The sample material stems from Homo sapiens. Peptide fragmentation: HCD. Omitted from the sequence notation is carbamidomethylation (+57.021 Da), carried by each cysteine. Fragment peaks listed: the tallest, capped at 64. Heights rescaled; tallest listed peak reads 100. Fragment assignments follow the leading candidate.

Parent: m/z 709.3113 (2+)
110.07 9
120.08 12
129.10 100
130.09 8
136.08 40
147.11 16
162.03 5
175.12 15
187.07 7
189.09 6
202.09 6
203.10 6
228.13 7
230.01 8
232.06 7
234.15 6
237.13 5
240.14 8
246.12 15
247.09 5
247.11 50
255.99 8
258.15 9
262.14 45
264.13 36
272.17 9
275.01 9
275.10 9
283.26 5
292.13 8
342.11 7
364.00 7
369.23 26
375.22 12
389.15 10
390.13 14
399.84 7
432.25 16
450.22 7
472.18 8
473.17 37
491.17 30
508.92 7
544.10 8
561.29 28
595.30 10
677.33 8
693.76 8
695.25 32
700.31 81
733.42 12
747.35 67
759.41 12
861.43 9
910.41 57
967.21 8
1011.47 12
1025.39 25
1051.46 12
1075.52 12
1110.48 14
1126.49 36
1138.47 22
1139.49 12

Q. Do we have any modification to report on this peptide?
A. No, none to report.

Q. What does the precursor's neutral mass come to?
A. Computed: 1416.608 Da. Method: (m/z − 1.00728) × 2.

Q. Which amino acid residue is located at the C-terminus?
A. D, that is, aspartate.

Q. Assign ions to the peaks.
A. [(262.14, "y2"), (375.22, "y3"), (432.25, "y4"), (561.29, "y5"), (747.35, "y7"), (910.41, "y8"), (1011.47, "y9"), (1126.49, "y10"), (292.13, "b2"), (275.10, "b2-NH3"), (389.15, "b3-H2O"), (390.13, "b3-NH3"), (491.17, "b4-NH3"), (1025.39, "b9-H2O"), (1138.47, "b10-H2O"), (264.13, "a2"), (700.31, "parent-H2O++"), (187.07, "int GE"), (136.08, "imm. Y")]

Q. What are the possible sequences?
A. QYDTYGEEGLKD (prob. 0.99)